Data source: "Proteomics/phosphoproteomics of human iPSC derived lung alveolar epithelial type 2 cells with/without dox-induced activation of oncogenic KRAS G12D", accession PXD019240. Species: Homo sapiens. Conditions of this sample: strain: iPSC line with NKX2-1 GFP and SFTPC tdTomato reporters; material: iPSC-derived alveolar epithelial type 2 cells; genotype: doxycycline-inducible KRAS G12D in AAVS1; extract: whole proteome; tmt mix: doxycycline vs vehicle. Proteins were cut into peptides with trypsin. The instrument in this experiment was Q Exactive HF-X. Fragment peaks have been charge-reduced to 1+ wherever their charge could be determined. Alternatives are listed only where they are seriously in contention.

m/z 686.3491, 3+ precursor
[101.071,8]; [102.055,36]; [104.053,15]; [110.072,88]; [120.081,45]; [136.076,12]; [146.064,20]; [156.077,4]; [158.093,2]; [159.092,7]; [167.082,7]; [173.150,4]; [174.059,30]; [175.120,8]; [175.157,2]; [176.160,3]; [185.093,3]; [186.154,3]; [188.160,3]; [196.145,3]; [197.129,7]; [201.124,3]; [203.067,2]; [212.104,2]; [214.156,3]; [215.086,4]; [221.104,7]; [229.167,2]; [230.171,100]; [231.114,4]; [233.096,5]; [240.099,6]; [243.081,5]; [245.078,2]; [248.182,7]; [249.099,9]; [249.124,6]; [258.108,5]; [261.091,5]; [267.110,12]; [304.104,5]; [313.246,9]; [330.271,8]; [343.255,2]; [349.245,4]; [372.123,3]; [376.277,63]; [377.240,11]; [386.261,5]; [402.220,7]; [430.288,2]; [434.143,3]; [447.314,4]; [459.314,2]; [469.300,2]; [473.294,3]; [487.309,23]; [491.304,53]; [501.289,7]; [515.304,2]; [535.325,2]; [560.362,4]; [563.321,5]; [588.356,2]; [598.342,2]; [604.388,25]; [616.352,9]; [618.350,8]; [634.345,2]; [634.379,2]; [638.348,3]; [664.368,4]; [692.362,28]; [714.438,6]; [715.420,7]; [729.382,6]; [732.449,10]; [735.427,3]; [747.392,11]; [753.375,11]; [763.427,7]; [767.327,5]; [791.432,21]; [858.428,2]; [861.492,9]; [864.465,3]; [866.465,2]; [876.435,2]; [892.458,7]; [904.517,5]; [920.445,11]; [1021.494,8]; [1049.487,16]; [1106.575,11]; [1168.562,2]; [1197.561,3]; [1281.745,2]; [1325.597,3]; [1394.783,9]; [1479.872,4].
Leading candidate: [+42.0106]-MEMEK[+229.1629]EFEQIDK[+229.1629]
Estimated confidence: confident
Modified residues: acetylation on the N-terminus, a TMT 6/10/11-plex tag on K5 and a TMT 6/10/11-plex tag on K12
Calculated monoisotopic mass: 2056.0263 Da
Share of listed intensity explained: 50%
Bond coverage: 9 of 11
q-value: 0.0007
From protein: Tyrosine-protein phosphatase non-receptor type 1 (PTPN1, P18031)
Position in protein: 1-12
Measured neutral mass: 2056.025 Da
Stretches of unproven order: E2-M3, E4-K5
Peak assignments: 230.171 -> cleaved tag | 376.277 -> y(1) | 491.304 -> y(2) | 120.081 -> Imm-F | 102.055 -> Imm-E | 174.059 -> b(1) | 604.388 -> y(3) | 146.064 -> a(1) | 1049.487 -> b(6) | 104.053 -> Imm-M | 747.392 -> internal EMEK[+229.1629] | 920.445 -> b(5) | 732.449 -> y(4) | 616.352 -> internal EK[+229.1629]E | 861.492 -> y(5) | 618.350 -> internal MEK[+229.1629] | 101.071 -> Imm-Q | 1021.494 -> a(6) | 715.420 -> y(4)-NH3 | 714.438 -> y(4)-H2O | 1325.597 -> b(8) | 434.143 -> b(3) | 473.294 -> y(2)-H2O | 598.342 -> internal EK[+229.1629]E-H2O | 634.379 -> internal K[+229.1629]EF